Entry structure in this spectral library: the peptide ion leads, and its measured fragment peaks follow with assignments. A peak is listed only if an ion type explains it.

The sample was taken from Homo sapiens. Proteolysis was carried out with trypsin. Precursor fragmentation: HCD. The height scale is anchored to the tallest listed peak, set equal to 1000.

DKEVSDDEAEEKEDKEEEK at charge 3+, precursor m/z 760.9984
BEGIN PEAKS
226.119,632 <b2-H2O>
227.104,56 <b2-NH3>
244.129,388 <b2>
258.144,80 <y2-H2O>
276.155,84 <y2>
345.175,59 <a3>
355.161,88 <b3-H2O>
373.173,409 <b3>
472.241,81 <b4>
517.752,66 <y8(2+)>
534.241,72 <y4>
662.335,63 <y5>
682.318,104 <y11(2+)>
722.656,292 <y18(3+)>
746.831,75 <y12(2+)>
754.997,234 <parent-H2O(3+)>
777.367,71 <y6>
861.864,77 <y14(2+)>
862.363,103 <y14(2+) isotope>
896.371,88 <y15-H2O(2+)>
905.382,1000 <y15(2+)>
945.923,54 <y16-H2O(2+)>
946.403,227 <y16-NH3(2+)>
954.917,827 <y16(2+)>
1010.424,232 <y17-H2O(2+)>
1019.436,968 <y17(2+)>
1034.496,100 <y8>
1363.604,77 <y11>
END PEAKS
Reliability: 99%